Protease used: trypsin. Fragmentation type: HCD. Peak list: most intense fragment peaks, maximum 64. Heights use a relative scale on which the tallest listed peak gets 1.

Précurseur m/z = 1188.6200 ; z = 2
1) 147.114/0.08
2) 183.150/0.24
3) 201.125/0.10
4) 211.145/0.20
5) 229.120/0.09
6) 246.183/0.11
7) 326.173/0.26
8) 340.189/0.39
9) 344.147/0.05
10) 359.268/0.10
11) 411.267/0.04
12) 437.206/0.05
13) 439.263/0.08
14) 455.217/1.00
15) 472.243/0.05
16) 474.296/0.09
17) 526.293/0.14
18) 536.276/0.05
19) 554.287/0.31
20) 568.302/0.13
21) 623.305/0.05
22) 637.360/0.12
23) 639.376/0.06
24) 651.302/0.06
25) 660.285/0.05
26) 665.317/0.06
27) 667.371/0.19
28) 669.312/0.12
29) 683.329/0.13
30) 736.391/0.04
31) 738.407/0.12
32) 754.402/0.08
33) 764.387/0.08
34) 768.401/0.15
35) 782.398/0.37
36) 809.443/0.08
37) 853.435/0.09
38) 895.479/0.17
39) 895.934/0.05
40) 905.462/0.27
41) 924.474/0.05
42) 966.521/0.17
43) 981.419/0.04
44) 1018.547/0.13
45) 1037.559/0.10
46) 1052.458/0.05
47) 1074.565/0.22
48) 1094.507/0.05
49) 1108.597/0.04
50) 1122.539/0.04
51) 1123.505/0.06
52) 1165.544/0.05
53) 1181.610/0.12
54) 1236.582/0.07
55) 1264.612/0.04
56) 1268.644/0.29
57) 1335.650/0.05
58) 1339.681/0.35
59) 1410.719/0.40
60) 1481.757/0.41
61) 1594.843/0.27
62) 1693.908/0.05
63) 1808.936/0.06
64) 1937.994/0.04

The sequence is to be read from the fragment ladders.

The uncharged mass of the precursor at m/z 1188.6200 (2+) is 2375.225 Da.

y ions in order from the C-terminus, measured from water plus a proton (19.018):
y1 147.114: +128.096 = K
y2 246.183: +99.069 = V
y3 359.268: +113.085 = L/I
y4 474.296: +115.028 = D
y5 637.360: +163.064 = Y
y6 768.401: +131.041 = M
y7 905.462: +137.061 = H
y8 1018.547: +113.085 = L/I
y9 1181.610: +163.063 = Y
y10 1268.644: +87.034 = S
y11 1339.681: +71.037 = A
y12 1410.719: +71.038 = A
y13 1481.757: +71.038 = A
y14 1594.843: +113.086 = L/I
y15 1693.908: +99.065 = V
y16 1808.936: +115.028 = D
y17 1937.994: +129.058 = E
MH+ exceeds the last y ion by 438.24, corresponding to a gap (residues unknown)

Starting from a proton (1.007), the b series reads from the N-terminus:
b2 229.120: +228.113 = a gap that may be D + L/I, or E + V, or M + P (this step gives no order)
b3 326.173: +97.053 = P
b4 439.263: +113.090 = L/I
b5 568.302: +129.039 = E
b6 683.329: +115.027 = D
b7 782.398: +99.069 = V
b8 895.479: +113.081 = L/I
b9 966.521: +71.042 = A
b10 1037.559: +71.038 = A
b11 1108.597: +71.038 = A

What the steps support is [228.113 Da]PLEDVLAAASYLHMYDLVK; they leave the rest open. L is written for L/I.

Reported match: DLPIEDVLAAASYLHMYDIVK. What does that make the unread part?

The gap of 228.113 is DL, calculated 228.111.
Whole peptide: calculated 2375.208 Da, measured 2375.225.

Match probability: 99%
Ions assigned: 455.22 -> PIED internal | 1481.76 -> y13 | 1410.72 -> y12 | 340.19 -> PIE internal | 782.40 -> b7 | 1339.68 -> y11 | 554.29 -> PIEDV internal | 1268.64 -> y10 | 1594.84 -> y14 | 905.46 -> y7 | 326.17 -> b3 | 183.15 -> LP-CO internal | 1074.57 -> y19++ | 211.15 -> LP internal | 667.37 -> PIEDVL internal | 966.52 -> b9 | 895.48 -> b8 | 768.40 -> y6 | 683.33 -> b6 | 568.30 -> b5 | 1018.55 -> y8 | 1181.61 -> y9 | 637.36 -> y5 | 246.18 -> y2 | 359.27 -> y3 | 1037.56 -> b10 | 201.13 -> a2 | 474.30 -> y4 | 229.12 -> b2 | 754.40 -> a7 | 439.26 -> b4 | 147.11 -> y1 | 764.39 -> b7-H2O | 1808.94 -> y16 | 665.32 -> b6-H2O | 1693.91 -> y15 | 344.15 -> EDV internal | 1937.99 -> y17 | 1108.60 -> b11